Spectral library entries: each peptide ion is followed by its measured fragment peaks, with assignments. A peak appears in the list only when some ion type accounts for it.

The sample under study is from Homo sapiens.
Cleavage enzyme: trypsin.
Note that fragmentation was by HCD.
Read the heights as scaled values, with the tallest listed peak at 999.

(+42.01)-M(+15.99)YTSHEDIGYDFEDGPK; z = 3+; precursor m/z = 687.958
110.073|110 <imm. H> / 120.083|52 <imm. F> / 129.104|63 <y1-H2O> /
136.077|833 <imm. Y> / 162.060|95 <a1> / 190.055|999 <b1> /
226.155|63 <y2-H2O> / 244.167|91 <y2> / 301.189|857 <y3> /
336.122|69 <GYD internal> / 382.140|91 <HED internal> / 416.216|285 <y4> /
469.174|65 <SHED internal> / 489.213|96 <YTSH internal> / 545.262|200 <y5> /
692.331|466 <y6> / 807.358|841 <y7> / 846.360|86 <y15-H2O^2+> /
855.371|99 <y15^2+> / 922.325|530 <b7> / 936.911|389 <y16^2+> /
937.406|626 <y16^2+ iso1> / 971.415|258 <b8-CH4SO> / 1027.447|626 <y9> /
1092.436|313 <b9> / 1255.555|117 <y11> / 1384.602|105 <y12>
Probability: 99%

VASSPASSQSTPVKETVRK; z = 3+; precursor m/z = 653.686
129.101|22 <y1-H2O> / 143.117|319 <a2> / 171.112|400 <b2> /
201.122|56 <TV internal> / 240.133|60 <b3-H2O> / 256.127|55 <SPA internal> /
258.144|85 <b3> / 327.165|152 <b4-H2O> / 478.797|59 <y8^2+> /
503.326|50 <y4> / 567.970|27 <y16^3+> / 632.370|57 <y5> /
648.013|65 <precursor-NH3^3+> / 680.384|98 <y12^2+> / 680.884|103 <y12^2+ iso1> /
723.897|246 <y13^2+> / 759.416|142 <y14^2+> / 798.938|51 <y15-H2O^2+> /
807.940|999 <y15^2+> / 842.445|41 <y16-H2O^2+> / 851.454|177 <y16^2+> /
851.957|214 <y16^2+ iso1> / 885.973|26 <y17-H2O^2+> / 886.459|69 <y17-NH3^2+> /
894.974|682 <y17^2+> / 895.474|859 <y17^2+ iso1> / 930.490|193 <y18^2+> /
930.992|265 <y18^2+ iso1> / 956.589|197 <y8> / 1057.628|52 <y9> /
1144.657|76 <y10> / 1359.750|23 <y12>
Probability: 99%

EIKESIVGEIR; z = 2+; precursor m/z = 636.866
158.093|27 <y1-NH3> / 175.120|297 <y1> / 201.125|26 <SI internal> /
215.140|429 <a2> / 225.124|43 <b2-H2O> / 240.135|133 <KE-H2O internal> /
242.185|26 <IK internal> / 243.134|60 <b2> / 258.146|29 <KE internal> /
271.177|48 <y2-NH3> / 286.139|37 <VGE internal> / 288.204|820 <y2> /
330.167|26 <ESI internal> / 353.220|33 <b3-H2O> / 457.243|37 <y4-NH3> /
458.263|38 <IKES internal> / 474.269|481 <y4> / 482.262|246 <b4-H2O> /
500.273|63 <b4> / 515.800|369 <y9^2+> / 556.314|48 <y5-NH3> /
569.294|52 <b5-H2O> / 573.336|608 <y5> / 627.858|156 <precursor-H2O^2+> /
686.420|276 <y6> / 773.452|918 <y7> / 884.485|165 <y8-H2O> /
902.497|999 <y8> / 1030.589|255 <y9>
Probability: 99%